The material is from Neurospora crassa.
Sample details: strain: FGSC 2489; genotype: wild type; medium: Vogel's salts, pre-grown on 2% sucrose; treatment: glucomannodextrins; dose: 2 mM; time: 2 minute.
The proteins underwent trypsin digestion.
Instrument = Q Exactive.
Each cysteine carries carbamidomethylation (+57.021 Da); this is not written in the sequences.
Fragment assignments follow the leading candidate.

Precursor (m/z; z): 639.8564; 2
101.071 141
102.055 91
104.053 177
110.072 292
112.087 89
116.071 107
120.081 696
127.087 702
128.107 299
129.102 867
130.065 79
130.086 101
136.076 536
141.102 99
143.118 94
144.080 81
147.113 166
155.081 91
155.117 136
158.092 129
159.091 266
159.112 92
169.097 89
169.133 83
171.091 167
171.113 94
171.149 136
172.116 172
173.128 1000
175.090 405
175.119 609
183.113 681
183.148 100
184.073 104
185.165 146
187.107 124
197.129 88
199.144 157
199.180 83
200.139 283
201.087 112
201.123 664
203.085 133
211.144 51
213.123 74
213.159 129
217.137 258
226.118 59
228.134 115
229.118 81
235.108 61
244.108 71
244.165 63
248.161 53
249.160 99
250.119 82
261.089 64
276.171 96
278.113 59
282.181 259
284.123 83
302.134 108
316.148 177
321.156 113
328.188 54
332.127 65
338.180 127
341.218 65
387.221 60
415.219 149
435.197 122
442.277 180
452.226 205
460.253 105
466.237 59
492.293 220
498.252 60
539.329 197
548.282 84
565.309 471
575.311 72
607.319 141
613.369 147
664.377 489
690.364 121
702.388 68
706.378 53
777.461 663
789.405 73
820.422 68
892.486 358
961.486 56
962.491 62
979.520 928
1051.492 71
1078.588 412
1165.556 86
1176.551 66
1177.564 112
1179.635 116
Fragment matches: y1 (175.119), y2 (338.180), y3 (452.226), y4 (565.309), y5 (664.377), y6 (777.461), y7 (892.486), y8 (979.520), y9 (1078.588), y10 (1179.635), b2 (201.123), b4 (387.221), y1-NH3 (158.092), y2-NH3 (321.156), y3-NH3 (435.197), y4-NH3 (548.282), y8-NH3 (962.491), b2-H2O (183.113), b3-H2O (282.181), a2 (173.128), int VS-CO (159.112), int VS-H2O (169.097), int LV-CO (185.165), int VS (187.107), int LN-CO (200.139), int LV (213.159), int LN (228.134), int DL (229.118), int NY-CO (250.119), int NY (278.113), int VSD-H2O (284.123), int VSD (302.134), int SDL (316.148), int DLV (328.188), int VSDL (415.219), R-NH3 immonium (112.087), Y immonium (136.076)
Suggested sequence: VTVSDLVLNYR
Probability: 0.99
Other possibilities: none in contention
PTMs: none
Calculated monoisotopic mass: 1277.6980 Da
Error: +0.2 ppm
Backbone bonds with an ion: 10 of 10
From protein: Peptidase A1 domain-containing protein (NCU05835, Q7S5K8)
Residues the ladder does not order: none